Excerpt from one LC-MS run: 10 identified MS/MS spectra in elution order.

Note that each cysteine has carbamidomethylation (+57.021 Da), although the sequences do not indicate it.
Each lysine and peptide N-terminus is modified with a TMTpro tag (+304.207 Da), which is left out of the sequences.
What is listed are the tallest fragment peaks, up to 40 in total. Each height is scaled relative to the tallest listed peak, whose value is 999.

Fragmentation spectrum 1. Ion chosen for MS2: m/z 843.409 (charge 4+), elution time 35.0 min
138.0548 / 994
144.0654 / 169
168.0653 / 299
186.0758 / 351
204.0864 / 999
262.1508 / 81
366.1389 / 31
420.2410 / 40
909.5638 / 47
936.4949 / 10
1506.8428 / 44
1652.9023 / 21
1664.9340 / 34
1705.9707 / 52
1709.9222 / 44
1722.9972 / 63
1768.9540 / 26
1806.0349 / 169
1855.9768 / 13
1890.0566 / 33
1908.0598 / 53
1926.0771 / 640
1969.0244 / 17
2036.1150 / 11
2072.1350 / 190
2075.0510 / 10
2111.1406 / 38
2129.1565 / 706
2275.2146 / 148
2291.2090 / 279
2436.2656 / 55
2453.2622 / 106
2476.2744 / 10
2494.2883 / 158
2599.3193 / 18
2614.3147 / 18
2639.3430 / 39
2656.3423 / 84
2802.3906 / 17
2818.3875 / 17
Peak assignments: 262.1508 is y2; 420.2410 is b1; 909.5638 is b3; 138.0548 is oxonium HexNAc fragment; 144.0654 is oxonium HexNAc fragment; 168.0653 is oxonium HexNAc-2H2O; 186.0758 is oxonium HexNAc-H2O; 204.0864 is oxonium HexNAc; 366.1389 is oxonium HexHexNAc; 1722.9972 is Y0; 1926.0771 is Y1; 2072.1350 is Y1+Fuc; 2129.1565 is Y2; 2275.2146 is Y2+Fuc; 2291.2090 is Y3; 2453.2622 is Y4
Suggested sequence: DGKPLLN[Glycan:HexNAc5Hex3Fuc1]DSR (confidence 90%)
Elemental formula: C126[13C]14H234N22[15N]4O67; Order not shown by the fragments: G2-K3, P4-D8, S9-R10

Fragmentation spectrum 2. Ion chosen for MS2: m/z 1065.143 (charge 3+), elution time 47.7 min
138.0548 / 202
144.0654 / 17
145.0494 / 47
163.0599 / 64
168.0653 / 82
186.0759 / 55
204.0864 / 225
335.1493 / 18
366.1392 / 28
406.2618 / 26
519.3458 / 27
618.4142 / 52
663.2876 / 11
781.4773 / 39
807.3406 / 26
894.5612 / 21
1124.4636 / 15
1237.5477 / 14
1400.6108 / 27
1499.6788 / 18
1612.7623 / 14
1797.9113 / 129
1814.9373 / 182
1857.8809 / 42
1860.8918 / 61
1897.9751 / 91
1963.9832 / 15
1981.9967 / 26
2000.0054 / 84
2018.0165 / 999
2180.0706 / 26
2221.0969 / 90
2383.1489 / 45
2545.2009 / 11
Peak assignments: 335.1493 is y2; 663.2876 is y5; 807.3406 is y7; 406.2618 is b1; 519.3458 is b2; 618.4142 is b3; 781.4773 is b4; 894.5612 is b5; 138.0548 is oxonium HexNAc fragment; 144.0654 is oxonium HexNAc fragment; 168.0653 is oxonium HexNAc-2H2O; 186.0759 is oxonium HexNAc-H2O; 204.0864 is oxonium HexNAc; 366.1392 is oxonium HexHexNAc; 1814.9373 is Y0; 2018.0165 is Y1; 2221.0969 is Y2; 2383.1489 is Y3; 2545.2009 is Y4
Suggested sequence: TIVYLN[Glycan:HexNAc2Hex6]GSAQECR (confidence 90%)
Elemental formula: C123[13C]7H214N22[15N]2O65S; Order not shown by the fragments: G7-S8, A9-E11, C12-R13

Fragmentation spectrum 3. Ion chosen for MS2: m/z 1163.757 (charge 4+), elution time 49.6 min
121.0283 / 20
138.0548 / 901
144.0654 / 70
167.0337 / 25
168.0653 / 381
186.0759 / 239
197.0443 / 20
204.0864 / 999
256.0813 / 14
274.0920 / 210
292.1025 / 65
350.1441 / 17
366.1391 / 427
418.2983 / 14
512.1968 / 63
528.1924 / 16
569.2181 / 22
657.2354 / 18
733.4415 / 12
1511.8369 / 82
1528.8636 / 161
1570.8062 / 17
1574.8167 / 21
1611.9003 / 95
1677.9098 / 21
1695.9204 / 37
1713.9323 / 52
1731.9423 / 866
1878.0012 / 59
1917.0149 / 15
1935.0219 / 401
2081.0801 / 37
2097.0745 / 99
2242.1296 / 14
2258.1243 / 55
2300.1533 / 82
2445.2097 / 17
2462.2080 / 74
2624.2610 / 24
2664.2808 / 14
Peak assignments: 418.2983 is b1; 733.4415 is b4; 138.0548 is oxonium HexNAc fragment; 144.0654 is oxonium HexNAc fragment; 168.0653 is oxonium HexNAc-2H2O; 186.0759 is oxonium HexNAc-H2O; 204.0864 is oxonium HexNAc; 274.0920 is oxonium NeuAc-H2O; 292.1025 is oxonium NeuAc; 366.1391 is oxonium HexHexNAc; 512.1968 is oxonium HexHexNAcFuc; 528.1924 is oxonium Hex2HexNAc; 657.2354 is oxonium HexHexNAcNeuAc; 1528.8636 is Y0; 1731.9423 is Y1; 1878.0012 is Y1+Fuc; 1935.0219 is Y2; 2081.0801 is Y2+Fuc; 2097.0745 is Y3
Suggested sequence: LSVECAN[Glycan:HexNAc7Hex6Fuc1NeuAc2]K at M+1 (confidence 90%)
Elemental formula: C173[13C]14H310N22[15N]4O105S; Order not shown by the fragments: S2-E4, C5-K8

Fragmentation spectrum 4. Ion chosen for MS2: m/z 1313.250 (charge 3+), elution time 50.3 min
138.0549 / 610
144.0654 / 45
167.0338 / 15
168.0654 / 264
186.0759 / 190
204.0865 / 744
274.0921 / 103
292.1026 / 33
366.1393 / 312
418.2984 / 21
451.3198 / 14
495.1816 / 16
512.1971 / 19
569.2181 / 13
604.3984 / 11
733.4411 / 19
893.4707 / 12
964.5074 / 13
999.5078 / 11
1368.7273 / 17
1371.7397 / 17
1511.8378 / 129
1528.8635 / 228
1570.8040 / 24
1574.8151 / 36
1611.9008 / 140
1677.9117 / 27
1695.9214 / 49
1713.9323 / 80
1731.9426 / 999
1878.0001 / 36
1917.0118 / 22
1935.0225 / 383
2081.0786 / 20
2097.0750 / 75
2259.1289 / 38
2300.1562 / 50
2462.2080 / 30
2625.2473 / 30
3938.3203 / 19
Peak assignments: 451.3198 is y1; 418.2984 is b1; 604.3984 is b3; 733.4411 is b4; 893.4707 is b5; 964.5074 is b6; 138.0549 is oxonium HexNAc fragment; 144.0654 is oxonium HexNAc fragment; 168.0654 is oxonium HexNAc-2H2O; 186.0759 is oxonium HexNAc-H2O; 204.0865 is oxonium HexNAc; 274.0921 is oxonium NeuAc-H2O; 292.1026 is oxonium NeuAc; 366.1393 is oxonium HexHexNAc; 512.1971 is oxonium HexHexNAcFuc; 1528.8635 is Y0; 1731.9426 is Y1; 1878.0001 is Y1+Fuc; 1935.0225 is Y2; 2081.0786 is Y2+Fuc; 2097.0750 is Y3; 2259.1289 is Y4
Suggested sequence: LSVECANK plus an N-glycan near 2409 Da; its composition is open (confidence 90%)

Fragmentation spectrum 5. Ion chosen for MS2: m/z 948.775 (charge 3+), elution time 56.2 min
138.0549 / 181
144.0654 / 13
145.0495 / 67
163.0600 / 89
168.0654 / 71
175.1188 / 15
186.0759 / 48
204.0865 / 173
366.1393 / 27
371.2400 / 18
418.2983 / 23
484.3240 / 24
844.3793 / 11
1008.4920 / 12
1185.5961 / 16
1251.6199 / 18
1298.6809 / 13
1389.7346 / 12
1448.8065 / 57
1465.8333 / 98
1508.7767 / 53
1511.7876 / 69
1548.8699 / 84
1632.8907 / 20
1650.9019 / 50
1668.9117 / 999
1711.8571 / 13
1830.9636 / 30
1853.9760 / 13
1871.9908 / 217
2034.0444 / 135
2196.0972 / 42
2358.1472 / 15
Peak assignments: 175.1188 is y1; 371.2400 is y3; 484.3240 is y4; 418.2983 is b1; 138.0549 is oxonium HexNAc fragment; 144.0654 is oxonium HexNAc fragment; 168.0654 is oxonium HexNAc-2H2O; 186.0759 is oxonium HexNAc-H2O; 204.0865 is oxonium HexNAc; 366.1393 is oxonium HexHexNAc; 1465.8333 is Y0; 1668.9117 is Y1; 1871.9908 is Y2; 2034.0444 is Y3; 2196.0972 is Y4; 2358.1472 is Y5
Suggested sequence: IYN[Glycan:HexNAc2Hex6]ASELPVR (confidence 90%)
Elemental formula: C112[13C]7H195N17[15N]2O59; Order not shown by the fragments: Y2-E6, P8-V9

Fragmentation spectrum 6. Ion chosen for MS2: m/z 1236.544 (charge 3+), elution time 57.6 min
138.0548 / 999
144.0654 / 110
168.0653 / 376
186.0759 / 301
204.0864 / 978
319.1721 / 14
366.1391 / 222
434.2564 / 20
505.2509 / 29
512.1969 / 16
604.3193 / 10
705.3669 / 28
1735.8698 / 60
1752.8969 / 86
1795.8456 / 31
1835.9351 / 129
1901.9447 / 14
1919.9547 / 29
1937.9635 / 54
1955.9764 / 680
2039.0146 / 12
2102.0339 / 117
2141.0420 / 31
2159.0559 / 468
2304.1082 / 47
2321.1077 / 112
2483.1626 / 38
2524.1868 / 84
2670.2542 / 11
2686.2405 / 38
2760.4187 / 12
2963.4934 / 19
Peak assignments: 319.1721 is y3; 505.2509 is y4; 604.3193 is y5; 705.3669 is y6; 434.2564 is b1; 138.0548 is oxonium HexNAc fragment; 144.0654 is oxonium HexNAc fragment; 168.0653 is oxonium HexNAc-2H2O; 186.0759 is oxonium HexNAc-H2O; 204.0864 is oxonium HexNAc; 366.1391 is oxonium HexHexNAc; 1752.8969 is Y0; 1955.9764 is Y1; 2159.0559 is Y2; 2321.1077 is Y3; 2483.1626 is Y4
Suggested sequence: ETWNNVTVWGSR, glycosylated (about 1955 Da of glycan, composition uncertain) (confidence 90%)

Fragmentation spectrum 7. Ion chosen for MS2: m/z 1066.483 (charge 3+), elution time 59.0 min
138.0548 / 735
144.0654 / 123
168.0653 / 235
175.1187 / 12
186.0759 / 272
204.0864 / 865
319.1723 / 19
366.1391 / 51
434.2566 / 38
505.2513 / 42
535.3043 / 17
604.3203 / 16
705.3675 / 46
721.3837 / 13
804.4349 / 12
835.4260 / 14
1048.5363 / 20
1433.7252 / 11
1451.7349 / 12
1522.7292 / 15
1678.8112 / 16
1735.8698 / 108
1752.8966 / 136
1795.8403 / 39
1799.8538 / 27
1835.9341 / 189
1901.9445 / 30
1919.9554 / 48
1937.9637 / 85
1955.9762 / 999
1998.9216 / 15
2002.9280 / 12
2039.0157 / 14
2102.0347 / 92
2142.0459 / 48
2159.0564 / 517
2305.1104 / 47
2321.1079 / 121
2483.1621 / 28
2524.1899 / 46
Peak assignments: 175.1187 is y1; 319.1723 is y3; 505.2513 is y4; 604.3203 is y5; 705.3675 is y6; 804.4349 is y7; 434.2566 is b1; 535.3043 is b2; 721.3837 is b3; 835.4260 is b4; 1048.5363 is b6; 138.0548 is oxonium HexNAc fragment; 144.0654 is oxonium HexNAc fragment; 168.0653 is oxonium HexNAc-2H2O; 186.0759 is oxonium HexNAc-H2O; 204.0864 is oxonium HexNAc; 366.1391 is oxonium HexHexNAc; 1752.8966 is Y0; 1955.9762 is Y1; 2102.0347 is Y1+Fuc; 2159.0564 is Y2; 2305.1104 is Y2+Fuc; 2321.1079 is Y3; 2483.1621 is Y4
Suggested sequence: ETWNN[Glycan:HexNAc4Hex3Fuc1]VTVWGSR (confidence 90%)
Elemental formula: C128[13C]7H210N24[15N]2O62; Order not shown by the fragments: G10-S11

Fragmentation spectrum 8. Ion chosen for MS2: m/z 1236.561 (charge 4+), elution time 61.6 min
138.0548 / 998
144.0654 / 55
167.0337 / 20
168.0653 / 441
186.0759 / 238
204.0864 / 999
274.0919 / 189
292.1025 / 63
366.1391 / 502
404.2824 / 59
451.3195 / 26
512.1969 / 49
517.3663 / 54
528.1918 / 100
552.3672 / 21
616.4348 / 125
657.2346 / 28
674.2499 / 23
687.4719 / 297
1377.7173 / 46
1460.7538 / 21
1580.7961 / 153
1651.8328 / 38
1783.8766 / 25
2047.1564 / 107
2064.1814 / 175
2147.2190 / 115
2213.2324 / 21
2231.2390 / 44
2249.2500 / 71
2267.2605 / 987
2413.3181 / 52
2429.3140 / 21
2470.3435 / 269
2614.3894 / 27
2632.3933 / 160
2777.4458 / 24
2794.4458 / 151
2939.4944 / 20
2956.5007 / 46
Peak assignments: 451.3195 is y1; 552.3672 is y2; 1377.7173 is y10; 404.2824 is b1; 517.3663 is b2; 616.4348 is b3; 687.4719 is b4; 138.0548 is oxonium HexNAc fragment; 144.0654 is oxonium HexNAc fragment; 168.0653 is oxonium HexNAc-2H2O; 186.0759 is oxonium HexNAc-H2O; 204.0864 is oxonium HexNAc; 274.0919 is oxonium NeuAc-H2O; 292.1025 is oxonium NeuAc; 366.1391 is oxonium HexHexNAc; 512.1969 is oxonium HexHexNAcFuc; 528.1918 is oxonium Hex2HexNAc; 657.2346 is oxonium HexHexNAcNeuAc; 2064.1814 is Y0; 2267.2605 is Y1; 2413.3181 is Y1+Fuc; 2470.3435 is Y2; 2632.3933 is Y3; 2794.4458 is Y4; 2956.5007 is Y5
Suggested sequence: VLVAPPSEEAN[Glycan:HexNAc5Hex7Fuc1NeuAc2]TTK at M+1 (confidence 90%)
Elemental formula: C189[13C]14H335N25[15N]4O109; Order not shown by the fragments: P5-T12

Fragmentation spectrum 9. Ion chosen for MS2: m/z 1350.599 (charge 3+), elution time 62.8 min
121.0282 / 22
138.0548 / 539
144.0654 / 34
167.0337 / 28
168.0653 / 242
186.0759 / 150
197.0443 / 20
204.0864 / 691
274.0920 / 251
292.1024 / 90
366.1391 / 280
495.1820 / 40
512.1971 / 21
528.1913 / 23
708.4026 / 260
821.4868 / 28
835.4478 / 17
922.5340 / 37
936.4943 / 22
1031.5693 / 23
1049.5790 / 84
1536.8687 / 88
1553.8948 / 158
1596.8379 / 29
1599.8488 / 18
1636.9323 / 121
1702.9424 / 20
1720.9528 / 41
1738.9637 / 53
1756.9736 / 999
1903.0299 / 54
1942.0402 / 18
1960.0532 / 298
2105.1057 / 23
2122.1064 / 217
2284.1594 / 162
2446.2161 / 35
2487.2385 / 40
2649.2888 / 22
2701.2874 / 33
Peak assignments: 708.4026 is y3; 821.4868 is y4; 922.5340 is y5; 138.0548 is oxonium HexNAc fragment; 144.0654 is oxonium HexNAc fragment; 168.0653 is oxonium HexNAc-2H2O; 186.0759 is oxonium HexNAc-H2O; 204.0864 is oxonium HexNAc; 274.0920 is oxonium NeuAc-H2O; 292.1024 is oxonium NeuAc; 366.1391 is oxonium HexHexNAc; 528.1913 is oxonium Hex2HexNAc; 1553.8948 is Y0; 1756.9736 is Y1; 1960.0532 is Y2; 2122.1064 is Y3; 2284.1594 is Y4; 2446.2161 is Y5
Suggested sequence: GGNVTLPCK, glycosylated (about 2496 Da of glycan, composition uncertain) (confidence 90%)

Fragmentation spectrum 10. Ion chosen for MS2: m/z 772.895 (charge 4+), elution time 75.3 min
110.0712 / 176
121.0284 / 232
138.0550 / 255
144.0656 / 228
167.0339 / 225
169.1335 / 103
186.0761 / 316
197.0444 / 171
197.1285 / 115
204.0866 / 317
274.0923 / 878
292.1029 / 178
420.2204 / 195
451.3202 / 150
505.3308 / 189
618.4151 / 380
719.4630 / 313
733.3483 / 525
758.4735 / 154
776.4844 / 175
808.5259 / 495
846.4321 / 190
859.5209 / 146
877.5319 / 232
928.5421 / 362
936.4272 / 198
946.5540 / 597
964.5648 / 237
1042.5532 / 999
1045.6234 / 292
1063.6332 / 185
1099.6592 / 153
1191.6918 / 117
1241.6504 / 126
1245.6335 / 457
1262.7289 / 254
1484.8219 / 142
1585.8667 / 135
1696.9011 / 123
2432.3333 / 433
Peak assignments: 420.2204 is y4; 733.3483 is y7; 846.4321 is y8; 1042.5532 is y10; 1241.6504 is y12; 505.3308 is b2; 618.4151 is b3; 719.4630 is b4; 776.4844 is b5; 877.5319 is b6; 964.5648 is b7; 1063.6332 is b8; 1191.6918 is b9; 1262.7289 is b10; 758.4735 is b5-H2O; 859.5209 is b6-H2O; 946.5540 is b7-H2O; 1045.6234 is b8-H2O; 138.0550 is oxonium HexNAc fragment; 144.0656 is oxonium HexNAc fragment; 186.0761 is oxonium HexNAc-H2O; 204.0866 is oxonium HexNAc; 274.0923 is oxonium NeuAc-H2O; 292.1029 is oxonium NeuAc; 2432.3333 is Y0; 169.1335 is internal PV-CO; 197.1285 is internal PV
Suggested sequence: TVLTGTSVQAQPVLPTDSASR with O-linked sugar of composition HexNAc1Hex1NeuAc1 (+656.228 Da) (unlocalised) (confidence 90%)

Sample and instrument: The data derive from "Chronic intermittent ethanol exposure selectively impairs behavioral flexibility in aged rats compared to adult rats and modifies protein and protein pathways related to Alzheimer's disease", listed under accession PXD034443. In terms of species, the sample is from Rattus norvegicus. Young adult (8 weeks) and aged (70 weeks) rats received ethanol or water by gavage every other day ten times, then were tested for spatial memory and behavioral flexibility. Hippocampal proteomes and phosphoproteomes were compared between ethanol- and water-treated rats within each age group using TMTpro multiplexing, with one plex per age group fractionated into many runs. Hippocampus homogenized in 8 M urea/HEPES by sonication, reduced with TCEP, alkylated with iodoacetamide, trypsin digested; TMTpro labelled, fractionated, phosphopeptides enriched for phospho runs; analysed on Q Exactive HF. Conditions of this sample: material: hippocampus; time: aged (70 weeks old at start); tmt mix: ethanol gavage and water gavage rats; fraction: 24. Digestion: trypsin. MS/MS acquired on Q Exactive HF.